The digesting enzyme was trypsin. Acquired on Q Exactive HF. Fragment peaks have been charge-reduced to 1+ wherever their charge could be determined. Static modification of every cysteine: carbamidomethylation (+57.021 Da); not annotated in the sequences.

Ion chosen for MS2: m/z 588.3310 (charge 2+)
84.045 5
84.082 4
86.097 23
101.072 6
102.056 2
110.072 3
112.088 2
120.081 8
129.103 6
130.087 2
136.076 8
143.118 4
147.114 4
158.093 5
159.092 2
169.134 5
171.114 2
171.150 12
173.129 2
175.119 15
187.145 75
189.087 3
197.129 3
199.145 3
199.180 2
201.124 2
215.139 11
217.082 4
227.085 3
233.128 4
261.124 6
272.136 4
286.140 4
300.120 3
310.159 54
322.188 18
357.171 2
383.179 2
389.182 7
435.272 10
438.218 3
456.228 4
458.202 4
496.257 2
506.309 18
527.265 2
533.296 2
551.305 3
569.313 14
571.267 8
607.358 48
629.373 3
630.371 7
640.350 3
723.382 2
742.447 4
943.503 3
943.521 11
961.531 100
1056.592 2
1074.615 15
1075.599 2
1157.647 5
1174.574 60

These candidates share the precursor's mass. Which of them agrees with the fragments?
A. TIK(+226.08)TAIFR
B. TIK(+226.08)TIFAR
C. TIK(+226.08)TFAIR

Candidate A. b and y ions with a match: 9 for A, 7 for B and 7 for C.

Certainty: very likely, 90%
Identified fragments: imm. L/I at 86.097 | imm. R-NH3 at 112.088 | imm. F at 120.081 | y1-NH3+ at 158.093 | y1+ at 175.119 | a2+ at 187.145 | b2-H2O+ at 197.129 | b2+ at 215.139 | y2+ at 322.188 | y3+ at 435.272 | internal-K(+226.08)T-H2O at 438.218 | internal-K(+226.08)T at 456.228 | y4+ at 506.309 | internal-K(+226.08)TA at 527.265 | b3-H2O+ at 551.305 | b3+ at 569.313 | y5+ at 607.358 | internal-IK(+226.08)TA at 640.350 | b5-H2O+ at 723.382 | y6-H2O+ at 943.521 | y6+ at 961.531 | y7+ at 1074.615